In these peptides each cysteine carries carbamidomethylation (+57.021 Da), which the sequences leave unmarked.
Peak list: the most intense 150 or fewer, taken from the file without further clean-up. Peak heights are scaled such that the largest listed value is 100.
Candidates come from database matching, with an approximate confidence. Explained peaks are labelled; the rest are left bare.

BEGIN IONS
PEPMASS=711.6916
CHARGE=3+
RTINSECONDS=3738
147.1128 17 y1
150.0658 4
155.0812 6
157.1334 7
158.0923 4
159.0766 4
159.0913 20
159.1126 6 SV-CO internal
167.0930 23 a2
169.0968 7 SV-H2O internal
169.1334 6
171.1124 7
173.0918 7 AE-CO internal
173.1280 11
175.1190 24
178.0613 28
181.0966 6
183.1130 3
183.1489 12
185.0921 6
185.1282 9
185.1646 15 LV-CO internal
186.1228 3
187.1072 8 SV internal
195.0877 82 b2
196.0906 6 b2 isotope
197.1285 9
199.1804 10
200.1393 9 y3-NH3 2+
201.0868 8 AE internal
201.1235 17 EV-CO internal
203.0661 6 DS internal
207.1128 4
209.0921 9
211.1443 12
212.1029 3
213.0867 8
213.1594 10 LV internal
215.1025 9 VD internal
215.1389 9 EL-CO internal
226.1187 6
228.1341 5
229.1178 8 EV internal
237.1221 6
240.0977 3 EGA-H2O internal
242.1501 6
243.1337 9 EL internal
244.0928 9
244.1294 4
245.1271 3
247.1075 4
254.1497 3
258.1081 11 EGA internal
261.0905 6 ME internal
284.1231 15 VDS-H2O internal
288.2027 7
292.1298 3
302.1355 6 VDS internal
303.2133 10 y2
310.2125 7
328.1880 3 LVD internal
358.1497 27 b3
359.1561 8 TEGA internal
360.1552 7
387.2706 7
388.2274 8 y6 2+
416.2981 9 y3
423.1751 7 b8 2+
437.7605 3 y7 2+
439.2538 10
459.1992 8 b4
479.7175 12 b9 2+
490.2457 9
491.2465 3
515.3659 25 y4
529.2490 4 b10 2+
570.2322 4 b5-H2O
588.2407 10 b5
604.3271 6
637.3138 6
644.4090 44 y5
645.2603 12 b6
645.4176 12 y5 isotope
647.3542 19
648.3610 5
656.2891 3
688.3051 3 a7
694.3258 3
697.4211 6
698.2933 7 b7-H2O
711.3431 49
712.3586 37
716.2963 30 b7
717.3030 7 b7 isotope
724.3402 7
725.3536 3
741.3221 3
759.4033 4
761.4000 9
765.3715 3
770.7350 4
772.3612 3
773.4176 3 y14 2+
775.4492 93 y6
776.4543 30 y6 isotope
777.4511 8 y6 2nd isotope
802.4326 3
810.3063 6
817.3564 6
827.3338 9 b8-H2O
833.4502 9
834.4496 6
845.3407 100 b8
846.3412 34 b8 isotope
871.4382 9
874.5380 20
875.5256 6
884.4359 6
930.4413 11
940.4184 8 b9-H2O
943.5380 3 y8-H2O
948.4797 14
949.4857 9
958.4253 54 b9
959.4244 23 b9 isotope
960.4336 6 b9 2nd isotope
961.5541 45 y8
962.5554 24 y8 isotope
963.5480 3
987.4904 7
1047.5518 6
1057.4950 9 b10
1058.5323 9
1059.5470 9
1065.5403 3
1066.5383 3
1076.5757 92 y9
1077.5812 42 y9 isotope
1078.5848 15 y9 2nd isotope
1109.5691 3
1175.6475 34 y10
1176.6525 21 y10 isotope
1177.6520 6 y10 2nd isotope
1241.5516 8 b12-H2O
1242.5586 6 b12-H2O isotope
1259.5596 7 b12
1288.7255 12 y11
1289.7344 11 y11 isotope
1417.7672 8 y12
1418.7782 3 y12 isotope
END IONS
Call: GHYTEGAELVDSVMEVIRK (prob. 0.99)
Formula: C92H149N25O31S
Theoretical neutral mass: 2132.0572 Da
Precursor error: -2.0 ppm
Matched intensity: 67%
Bonds covered: 17 of 18
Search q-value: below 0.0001
Observed mass: 2132.053 Da

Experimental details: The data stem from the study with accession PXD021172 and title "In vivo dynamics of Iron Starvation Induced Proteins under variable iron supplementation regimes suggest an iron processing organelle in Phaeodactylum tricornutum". Derived from Phaeodactylum tricornutum. Recorded for this sample: material: cells. The proteins were cleaved with trypsin. What were the spectra measured on? Q Exactive Plus.